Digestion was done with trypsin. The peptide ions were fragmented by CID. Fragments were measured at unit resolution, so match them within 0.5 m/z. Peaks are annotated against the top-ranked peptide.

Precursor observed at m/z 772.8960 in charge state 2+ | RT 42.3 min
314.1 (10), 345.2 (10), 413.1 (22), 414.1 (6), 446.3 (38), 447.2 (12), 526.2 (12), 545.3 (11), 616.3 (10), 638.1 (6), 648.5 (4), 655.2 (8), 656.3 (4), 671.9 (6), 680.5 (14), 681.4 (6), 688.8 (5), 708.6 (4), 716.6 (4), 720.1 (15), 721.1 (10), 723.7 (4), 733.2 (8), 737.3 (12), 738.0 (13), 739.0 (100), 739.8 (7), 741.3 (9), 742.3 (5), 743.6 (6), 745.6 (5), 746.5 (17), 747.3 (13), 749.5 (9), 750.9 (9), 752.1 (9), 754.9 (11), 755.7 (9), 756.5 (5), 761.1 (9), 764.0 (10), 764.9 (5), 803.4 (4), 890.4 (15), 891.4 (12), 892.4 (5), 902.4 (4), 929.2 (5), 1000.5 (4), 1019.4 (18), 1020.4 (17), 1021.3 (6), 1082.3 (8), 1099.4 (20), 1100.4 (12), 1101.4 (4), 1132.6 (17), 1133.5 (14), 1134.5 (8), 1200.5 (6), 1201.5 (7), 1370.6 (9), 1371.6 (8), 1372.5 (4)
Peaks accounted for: y3 +GIR 345.2, y4 +T 446.3, y5 +V 545.3, y6 +A 616.3, y8 +NC[+57.0215] 890.4, y9 +E 1019.4, y10 +I 1132.6, y12^2 +QV 680.5, b3 +[+57.0215]-GAQ 314.1, b4 +V 413.1, b5 +I 526.2, b6 +E 655.2, b8 +NC[+57.0215] 929.2, b9 +A 1000.5, b10 +V 1099.4, b11 +T 1200.5, b13 +GI 1370.6, b6-17 638.1, a7 741.3, parent-18^2 764.0, b4 M+1 414.1, y4 M+1 447.2, b6 M+1 656.3, b10 M+1 1100.4, y10 M+1 1133.5, b13 M+1 1371.6
Likeliest peptide: [+57.0215]-GAQVIENC[+57.0215]AVTGIR
Match confidence: 0.75
Also possible: none found
Measured neutral mass: 1543.777 Da